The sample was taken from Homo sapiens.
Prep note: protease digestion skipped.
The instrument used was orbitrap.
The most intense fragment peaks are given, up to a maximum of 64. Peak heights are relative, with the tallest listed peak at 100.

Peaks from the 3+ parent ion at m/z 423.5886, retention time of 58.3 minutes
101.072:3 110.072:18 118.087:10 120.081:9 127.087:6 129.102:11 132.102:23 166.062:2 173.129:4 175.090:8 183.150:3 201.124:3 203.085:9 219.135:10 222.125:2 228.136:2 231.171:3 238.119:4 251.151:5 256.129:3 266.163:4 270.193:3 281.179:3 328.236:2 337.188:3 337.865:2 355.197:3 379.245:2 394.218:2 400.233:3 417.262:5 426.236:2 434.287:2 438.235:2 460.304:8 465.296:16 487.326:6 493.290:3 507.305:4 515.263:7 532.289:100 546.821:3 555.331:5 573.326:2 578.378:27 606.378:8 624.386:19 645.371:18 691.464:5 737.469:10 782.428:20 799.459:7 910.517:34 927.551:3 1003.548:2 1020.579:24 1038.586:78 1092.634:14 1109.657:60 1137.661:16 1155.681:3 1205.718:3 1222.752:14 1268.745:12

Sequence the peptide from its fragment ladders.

A precursor at m/z 423.5886 with charge 3+ means a neutral mass of 1267.744 Da.

y series, read from the C-terminus, beginning at water plus a proton (19.018):
y1 132.102: +113.084 = L/I
y2 231.171: +99.069 = V
y4 487.326: +256.155 = a gap that fits K + Q (order open)
y5 624.386: +137.060 = H
y6 737.469: +113.083 = L/I
Last y -> MH+ (whole peptide): 531.28 = residues not identified by this step

b series, read from the N-terminus, beginning at a proton (1.007):
b2 270.193: +269.186 = a gap that fits L/I + R (order open)
b3 417.262: +147.069 = F
b4 532.289: +115.027 = D
b5 645.371: +113.082 = L/I
b6 782.428: +137.057 = H
b8 1038.586: +256.158 = a gap that fits K + Q (order open)
b9 1137.661: +99.075 = V
From: last b ion; to: whole peptide (MH+ - H2O); difference: 113.08 = L/I

Sequence with mass gaps: [269.186]FDLH[256.158]VL. L is written for L/I.

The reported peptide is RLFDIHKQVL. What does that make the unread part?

269.186: RL, 269.185 by calculation
256.158: KQ, 256.154 by calculation
The peptide's calculated mass is 1267.740 Da.

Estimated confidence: 99%
Identified fragments: immonium Q (101.07) | immonium H (110.07) | immonium F (120.08) | b2-NH3²⁺ (127.09) | y1 (132.10) | internal QV (228.14) | y2 (231.17) | internal IH (251.15) | internal HK (266.16) | b2 (270.19) | internal IHK (379.25) | internal HKQ (394.22) | b3-NH3 (400.23) | b3 (417.26) | y4 (487.33) | internal HKQV (493.29) | internal IHKQ (507.31) | b4-NH3 (515.26) | b4 (532.29) | y5 (624.39) | b5 (645.37) | y6 (737.47) | b6 (782.43) | b8-H2O (1020.58) | b8 (1038.59) | a9 (1109.66) | b9 (1137.66) | prec (1268.75)